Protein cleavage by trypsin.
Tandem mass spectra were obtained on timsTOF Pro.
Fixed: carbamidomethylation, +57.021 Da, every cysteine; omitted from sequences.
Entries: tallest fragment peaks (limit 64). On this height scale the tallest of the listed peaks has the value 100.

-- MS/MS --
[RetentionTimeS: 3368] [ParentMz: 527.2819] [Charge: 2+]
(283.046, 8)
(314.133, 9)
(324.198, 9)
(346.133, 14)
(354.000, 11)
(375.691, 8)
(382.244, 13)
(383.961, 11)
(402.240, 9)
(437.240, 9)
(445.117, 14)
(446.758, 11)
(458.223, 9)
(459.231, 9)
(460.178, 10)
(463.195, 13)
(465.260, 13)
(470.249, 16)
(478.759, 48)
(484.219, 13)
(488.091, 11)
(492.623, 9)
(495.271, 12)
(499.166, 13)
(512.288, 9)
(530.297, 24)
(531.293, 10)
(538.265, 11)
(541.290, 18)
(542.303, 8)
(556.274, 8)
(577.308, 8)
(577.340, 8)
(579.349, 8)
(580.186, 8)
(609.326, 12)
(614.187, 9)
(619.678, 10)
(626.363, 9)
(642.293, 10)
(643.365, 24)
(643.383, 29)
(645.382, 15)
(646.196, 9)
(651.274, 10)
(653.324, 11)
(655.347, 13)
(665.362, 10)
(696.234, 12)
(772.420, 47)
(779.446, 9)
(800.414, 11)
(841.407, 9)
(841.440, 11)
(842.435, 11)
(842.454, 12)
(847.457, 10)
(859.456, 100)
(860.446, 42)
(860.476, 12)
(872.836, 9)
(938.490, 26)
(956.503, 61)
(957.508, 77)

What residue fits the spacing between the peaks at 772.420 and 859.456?
The gap amounts to 87.036; the matching residue is serine (S) at residue mass 87.032.

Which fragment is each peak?
y3 +VQR at 402.240; y4 +Q at 530.297; y5 +L at 643.383; y6 +E at 772.420; y7 +S at 859.456; y8 +P at 956.503; y8++ at 478.759; y4-H2O at 512.288; y7-H2O at 841.440; y8-H2O at 938.490; PSE internal at 314.133

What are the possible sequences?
{"PPSELQVQR": "99%"}

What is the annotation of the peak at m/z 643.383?
The peak at m/z 643.383 belongs to y5, i.e. the last 5 residues (LQVQR), charge 1+.

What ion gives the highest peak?
m/z 859.456 = y7; the last 7 residues (SELQVQR), charge 1+.

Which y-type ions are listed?
y3, y4, y5, y6, y7 and y8.